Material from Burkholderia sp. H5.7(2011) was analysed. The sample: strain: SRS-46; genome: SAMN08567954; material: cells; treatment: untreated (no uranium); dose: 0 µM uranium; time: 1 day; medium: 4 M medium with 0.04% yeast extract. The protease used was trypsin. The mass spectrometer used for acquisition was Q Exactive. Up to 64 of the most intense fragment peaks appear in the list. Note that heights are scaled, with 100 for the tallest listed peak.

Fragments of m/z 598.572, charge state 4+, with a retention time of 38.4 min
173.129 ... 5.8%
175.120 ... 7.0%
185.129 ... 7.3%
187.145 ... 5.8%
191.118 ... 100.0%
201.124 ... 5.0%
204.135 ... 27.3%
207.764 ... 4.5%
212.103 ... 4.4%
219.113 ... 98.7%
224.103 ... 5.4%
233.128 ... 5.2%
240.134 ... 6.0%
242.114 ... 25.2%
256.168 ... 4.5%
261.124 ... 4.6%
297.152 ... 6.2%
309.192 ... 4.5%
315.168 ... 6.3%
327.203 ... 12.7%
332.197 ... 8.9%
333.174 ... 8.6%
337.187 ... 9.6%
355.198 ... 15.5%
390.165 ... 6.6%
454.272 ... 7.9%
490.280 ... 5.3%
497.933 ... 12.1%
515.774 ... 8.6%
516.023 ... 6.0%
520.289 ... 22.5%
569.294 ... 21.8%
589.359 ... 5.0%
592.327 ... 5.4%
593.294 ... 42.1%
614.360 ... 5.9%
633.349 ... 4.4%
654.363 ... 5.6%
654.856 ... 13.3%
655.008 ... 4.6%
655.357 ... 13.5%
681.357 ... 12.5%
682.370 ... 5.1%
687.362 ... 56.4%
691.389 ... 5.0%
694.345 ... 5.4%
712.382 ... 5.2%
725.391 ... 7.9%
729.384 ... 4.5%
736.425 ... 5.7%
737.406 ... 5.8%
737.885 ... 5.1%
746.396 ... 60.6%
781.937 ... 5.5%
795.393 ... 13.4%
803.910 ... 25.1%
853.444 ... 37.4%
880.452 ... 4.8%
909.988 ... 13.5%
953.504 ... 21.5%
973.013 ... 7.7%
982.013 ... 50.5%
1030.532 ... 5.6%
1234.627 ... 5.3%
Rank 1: AFLPGSLVDTRPVKDTTPYEGK [very high]
Mods: none
Chemical formula: C108H171N27O34
Calculated monoisotopic mass: 2390.2482 Da
Cleavages seen: 15 of 21
Precursor neutral mass: 2390.259 Da
Order not shown by the fragments: A1-F2, T10-R11, V13-D15, P18-Y19, G21-K22
Explained peaks: 173.13 is int. SL-CO | 191.12 is a2 | 201.12 is int. SL | 204.14 is y2 | 219.11 is b2 | 224.10 is int. PGS-H2O | 233.13 is int. PY-CO | 242.11 is int. PGS | 261.12 is int. PY | 297.15 is y5^2 | 315.17 is y3-H2O | 332.20 is b3 | 333.17 is y3 | 355.20 is int. LPGS | 390.17 is int. PYE | 497.93 is y13^3 | 515.77 is y19^4 | 516.02 is y19^4 isotope | 569.29 is y10^2 | 593.29 is y5 | 655.01 is y18^3 | 687.36 is y19^3 | 694.35 is y6 | 737.89 is y13-NH3^2 | 746.40 is y13^2 | 795.39 is y7 | 803.91 is y14^2 | 853.44 is y15^2 | 909.99 is y16^2 | 953.50 is y17^2 | 973.01 is y18-H2O^2 | 982.01 is y18^2 | 1030.53 is y19^2 | 1234.63 is y11